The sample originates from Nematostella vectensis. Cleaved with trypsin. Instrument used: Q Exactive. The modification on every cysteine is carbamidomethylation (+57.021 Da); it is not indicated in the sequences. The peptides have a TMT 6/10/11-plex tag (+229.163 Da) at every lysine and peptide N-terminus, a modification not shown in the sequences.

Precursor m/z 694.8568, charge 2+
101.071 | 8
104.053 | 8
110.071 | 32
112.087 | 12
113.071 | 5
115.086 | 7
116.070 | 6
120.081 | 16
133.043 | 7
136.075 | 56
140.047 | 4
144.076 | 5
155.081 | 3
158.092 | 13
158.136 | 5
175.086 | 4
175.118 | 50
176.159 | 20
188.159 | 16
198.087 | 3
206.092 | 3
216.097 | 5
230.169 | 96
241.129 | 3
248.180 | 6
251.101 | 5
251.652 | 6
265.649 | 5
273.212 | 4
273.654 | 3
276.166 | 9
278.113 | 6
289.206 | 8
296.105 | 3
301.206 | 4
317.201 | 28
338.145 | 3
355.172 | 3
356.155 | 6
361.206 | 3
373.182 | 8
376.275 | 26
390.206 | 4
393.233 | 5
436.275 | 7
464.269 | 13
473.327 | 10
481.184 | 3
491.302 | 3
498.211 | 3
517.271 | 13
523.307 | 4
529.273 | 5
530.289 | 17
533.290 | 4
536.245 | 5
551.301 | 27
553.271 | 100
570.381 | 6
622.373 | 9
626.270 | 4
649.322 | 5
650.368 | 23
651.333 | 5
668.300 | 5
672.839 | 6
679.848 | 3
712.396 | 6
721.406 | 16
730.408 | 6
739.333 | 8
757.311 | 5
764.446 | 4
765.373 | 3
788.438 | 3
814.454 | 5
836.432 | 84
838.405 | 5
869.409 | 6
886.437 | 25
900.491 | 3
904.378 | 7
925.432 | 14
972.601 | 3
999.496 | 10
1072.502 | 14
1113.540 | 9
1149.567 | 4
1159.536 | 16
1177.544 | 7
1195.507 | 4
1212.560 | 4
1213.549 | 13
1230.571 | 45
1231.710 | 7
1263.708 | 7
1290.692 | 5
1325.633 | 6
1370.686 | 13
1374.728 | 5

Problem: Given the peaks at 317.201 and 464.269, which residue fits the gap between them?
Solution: The peaks are 147.068 apart, matching phenylalanine (F) with residue mass 147.068.

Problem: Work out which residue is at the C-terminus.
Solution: Arginine (R).

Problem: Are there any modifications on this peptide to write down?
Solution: None.

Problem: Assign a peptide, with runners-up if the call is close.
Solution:
#1 SFSVADYNTR: 99%

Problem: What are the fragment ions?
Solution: y1+ +R 175.118 | y2+ +T 276.166 | y3+ +N 390.206 | y4+ +Y 553.271 | y5+ +D 668.300 | y6+ +A 739.333 | y7+ +V 838.405 | y8+ +S 925.432 | y9+ +F 1072.502 | b1+ +S 317.201 | b2+ +F 464.269 | b3+ +S 551.301 | b4+ +V 650.368 | b5+ +A 721.406 | b6+ +D 836.432 | b7+ +Y 999.496 | b8+ +N 1113.540 | y1-NH3+ 158.092 | y3-NH3+ 373.182 | y4-NH3+ 536.245 | b3-H2O+ 533.290 | a1+ 289.206 | a2+ 436.275 | a3+ 523.307 | a4+ 622.373 | int NT-H2O 198.087 | int NT 216.097 | int YN 278.113 | imm(R-NH3) 112.087 | imm(F) 120.081 | imm(Y) 136.075 | whole tag 230.169

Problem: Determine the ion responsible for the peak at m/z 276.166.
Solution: The peak at m/z 276.166 is the ion y2+, which here means the last 2 residues (TR), charge 1+.